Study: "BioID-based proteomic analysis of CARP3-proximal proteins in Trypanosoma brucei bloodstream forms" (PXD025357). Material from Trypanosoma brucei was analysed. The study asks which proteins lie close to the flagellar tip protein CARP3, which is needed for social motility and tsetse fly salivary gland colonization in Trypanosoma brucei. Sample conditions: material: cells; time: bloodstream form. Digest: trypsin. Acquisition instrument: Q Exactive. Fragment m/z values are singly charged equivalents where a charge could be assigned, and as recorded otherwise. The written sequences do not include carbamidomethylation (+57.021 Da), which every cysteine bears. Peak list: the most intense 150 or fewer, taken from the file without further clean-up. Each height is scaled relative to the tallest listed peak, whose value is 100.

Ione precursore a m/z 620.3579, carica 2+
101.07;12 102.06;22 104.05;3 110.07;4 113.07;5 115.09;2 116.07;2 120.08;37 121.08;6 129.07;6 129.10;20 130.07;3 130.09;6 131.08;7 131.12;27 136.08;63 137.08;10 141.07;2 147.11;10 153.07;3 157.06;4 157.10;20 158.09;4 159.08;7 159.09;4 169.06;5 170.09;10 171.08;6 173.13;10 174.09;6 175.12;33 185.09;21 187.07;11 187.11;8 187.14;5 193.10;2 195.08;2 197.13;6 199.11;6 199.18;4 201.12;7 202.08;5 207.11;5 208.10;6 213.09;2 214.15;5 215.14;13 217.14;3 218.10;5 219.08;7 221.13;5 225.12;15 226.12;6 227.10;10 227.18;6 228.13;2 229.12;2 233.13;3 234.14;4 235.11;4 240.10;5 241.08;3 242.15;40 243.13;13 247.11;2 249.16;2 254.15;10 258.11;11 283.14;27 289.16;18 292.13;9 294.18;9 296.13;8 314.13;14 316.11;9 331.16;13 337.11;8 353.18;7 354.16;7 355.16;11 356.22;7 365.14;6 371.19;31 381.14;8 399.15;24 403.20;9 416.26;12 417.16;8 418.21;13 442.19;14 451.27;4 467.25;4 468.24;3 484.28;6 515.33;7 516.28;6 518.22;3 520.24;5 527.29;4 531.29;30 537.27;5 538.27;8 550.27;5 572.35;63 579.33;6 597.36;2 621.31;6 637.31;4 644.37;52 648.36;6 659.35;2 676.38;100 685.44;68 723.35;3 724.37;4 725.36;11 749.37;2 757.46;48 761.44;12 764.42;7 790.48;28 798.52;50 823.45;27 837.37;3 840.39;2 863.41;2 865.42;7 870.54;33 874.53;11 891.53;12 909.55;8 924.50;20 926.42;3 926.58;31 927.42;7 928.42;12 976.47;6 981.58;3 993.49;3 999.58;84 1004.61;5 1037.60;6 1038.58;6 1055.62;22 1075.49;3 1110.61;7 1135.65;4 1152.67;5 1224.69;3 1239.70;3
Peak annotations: y1 +R at 175.12, y3 +LQ at 416.26, y4 +V at 515.33, y5 +G at 572.35, y6 +L at 685.44, y7 +L at 798.52, y8 +Q at 926.58, y9 +E at 1055.62, y10 +P at 1152.67, b2 +SP at 185.09, b3 +E at 314.13, b4 +Q at 442.19, y1-NH3 at 158.09, y8-NH3 at 909.55, y9-H2O at 1037.60, y10-NH3 at 1135.65, b3-H2O at 296.13, a2 at 157.10, int EQL-H2O at 353.18, int PEQ at 355.16, int EQL at 371.19, int PEQL at 468.24, imm Q at 101.07, imm E at 102.06
Call: SPEQLLGVLQR
Confidence in the match: 99%
Theoretical neutral mass: 1238.6983 Da
Precursor mass error: +2.4 ppm
Cleavages seen: 9 of 10
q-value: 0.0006
Protein's organism: Trypanosoma brucei
Observed mass: 1238.701 Da
Order not fixed by the main ion series: L9-Q10